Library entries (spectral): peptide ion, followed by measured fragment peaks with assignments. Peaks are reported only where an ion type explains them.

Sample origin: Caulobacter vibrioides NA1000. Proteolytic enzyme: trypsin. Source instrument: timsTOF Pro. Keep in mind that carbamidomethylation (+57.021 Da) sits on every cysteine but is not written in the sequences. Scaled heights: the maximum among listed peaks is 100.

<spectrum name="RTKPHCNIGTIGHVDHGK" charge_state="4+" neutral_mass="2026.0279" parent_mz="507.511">
<masses>338.1613 341.1913 375.1857 456.2184 503.2613 532.7755 555.2868 583.2977 620.3654 624.3187 627.6529 668.3482 749.3627 2027.0302</masses>
<heights>8 13 13 13 41 37 27 27 10 13 12 8 7 100</heights>
<ion>"y6-17(2+)" "y3" "y7(2+)" "y4" "p-17(4+)" "b9(2+)" "y5" "b10(2+)" "b5" "y12(2+)" "b17(3+)" "b12(2+)" "y7" "p"</ion>
</spectrum>
Confidence: almost certain, 99%

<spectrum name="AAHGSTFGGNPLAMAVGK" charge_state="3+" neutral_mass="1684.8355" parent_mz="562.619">
<masses>374.2372 484.2574 505.2781 525.2443 556.9500 576.3151 583.3239 654.2985 672.3057 689.4013 729.3296 786.3554 786.4564 883.3786 900.3948</masses>
<heights>11 7 7 10 6 54 8 11 31 15 16 26 100 5 45</heights>
<ion>"y4" "internal PLAMA" "y5" "b6" "p-17(3+)" "y6" "internal PLAMAV" "b7-18" "b7" "y7" "b8" "b9" "y8" "b10-17" "b10"</ion>
</spectrum>
Confidence: almost certain, 99%